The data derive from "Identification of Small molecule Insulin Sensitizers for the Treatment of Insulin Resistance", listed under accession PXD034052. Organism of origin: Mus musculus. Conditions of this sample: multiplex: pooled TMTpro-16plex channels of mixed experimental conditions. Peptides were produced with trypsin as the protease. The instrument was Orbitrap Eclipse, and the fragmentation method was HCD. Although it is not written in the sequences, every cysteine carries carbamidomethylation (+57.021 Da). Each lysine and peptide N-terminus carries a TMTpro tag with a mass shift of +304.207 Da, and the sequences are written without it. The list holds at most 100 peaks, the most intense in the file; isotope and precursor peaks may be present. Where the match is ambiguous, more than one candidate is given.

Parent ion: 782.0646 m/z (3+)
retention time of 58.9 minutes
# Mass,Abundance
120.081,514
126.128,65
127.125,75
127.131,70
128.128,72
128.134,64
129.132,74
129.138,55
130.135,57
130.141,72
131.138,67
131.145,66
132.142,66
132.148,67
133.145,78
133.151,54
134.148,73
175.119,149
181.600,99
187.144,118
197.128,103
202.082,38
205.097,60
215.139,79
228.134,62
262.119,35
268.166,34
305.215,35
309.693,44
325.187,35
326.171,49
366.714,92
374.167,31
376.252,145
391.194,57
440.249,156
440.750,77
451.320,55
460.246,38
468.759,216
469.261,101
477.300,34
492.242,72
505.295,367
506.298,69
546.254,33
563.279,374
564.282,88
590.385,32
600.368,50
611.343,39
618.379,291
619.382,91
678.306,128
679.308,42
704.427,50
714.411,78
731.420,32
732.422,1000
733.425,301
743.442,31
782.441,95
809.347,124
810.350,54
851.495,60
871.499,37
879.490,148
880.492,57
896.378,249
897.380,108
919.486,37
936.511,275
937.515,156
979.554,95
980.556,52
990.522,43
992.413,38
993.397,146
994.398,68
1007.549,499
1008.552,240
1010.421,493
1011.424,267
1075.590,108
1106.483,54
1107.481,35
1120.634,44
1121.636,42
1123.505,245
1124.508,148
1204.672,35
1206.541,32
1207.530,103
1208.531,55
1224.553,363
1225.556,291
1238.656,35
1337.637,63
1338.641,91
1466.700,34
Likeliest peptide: AELNFGAITLNSMDATSER - 99%
PTMs: only the fixed ones
Backbone bonds with an ion: 17 of 18
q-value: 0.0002
Source protein: Argininosuccinate lyase (Asl, Q91YI0)
Position in protein: 218-236
Protein's organism: Mus musculus
Precursor neutral mass: 2343.172 Da
Residues whose order the peaks leave open: S17-E18
Peak identities: F immonium at 120.081; reporter ion at 126.128; reporter ion at 127.125; reporter ion at 127.131; reporter ion at 128.128; reporter ion at 128.134; reporter ion at 129.132; reporter ion at 129.138; reporter ion at 130.135; reporter ion at 130.141; reporter ion at 131.138; reporter ion at 131.145; reporter ion at 132.142; reporter ion at 132.148; reporter ion at 133.145; reporter ion at 133.151; reporter ion at 134.148; y_1 at 175.119; internal IT-CO at 187.144; internal IT-H2O at 197.128; internal NS at 202.082; internal FG at 205.097; internal IT at 215.139; internal LN at 228.134; internal NF at 262.119; whole tag at 305.215; y_3-NH3 at 374.167; b_1 at 376.252; y_3 at 391.194; a_2 at 477.300; y_4 at 492.242; b_2 at 505.295; b_2 M+1 at 506.298; y_5-NH3 at 546.254; y_5 at 563.279; y_5 M+1 at 564.282; a_3 at 590.385; b_3-H2O at 600.368; b_3 at 618.379; b_3 M+1 at 619.382; y_6 at 678.306; y_6 M+1 at 679.308; a_4 at 704.427; b_4-H2O at 714.411; b_4 at 732.422; b_4 M+1 at 733.425; y_7 at 809.347; y_7 M+1 at 810.350; a_5 at 851.495; b_5 at 879.490; b_5 M+1 at 880.492; y_8 at 896.378; y_8 M+1 at 897.380; b_6-NH3 at 919.486; b_6 at 936.511; b_6 M+1 at 937.515; a_7 at 979.554; a_7 M+1 at 980.556; b_7-NH3 at 990.522; y_9-H2O at 992.413; y_9-NH3 at 993.397; y_9-NH3 M+1 at 994.398; b_7 at 1007.549; b_7 M+1 at 1008.552; y_9 at 1010.421; y_9 M+1 at 1011.424; y_10-NH3 at 1106.483; y_10-NH3 M+1 at 1107.481; b_8 at 1120.634; b_8 M+1 at 1121.636; y_10 at 1123.505; y_10 M+1 at 1124.508; y_11-H2O at 1206.541; y_11-NH3 at 1207.530; y_11-NH3 M+1 at 1208.531; y_11 at 1224.553; y_11 M+1 at 1225.556; y_12 at 1337.637; y_12 M+1 at 1338.641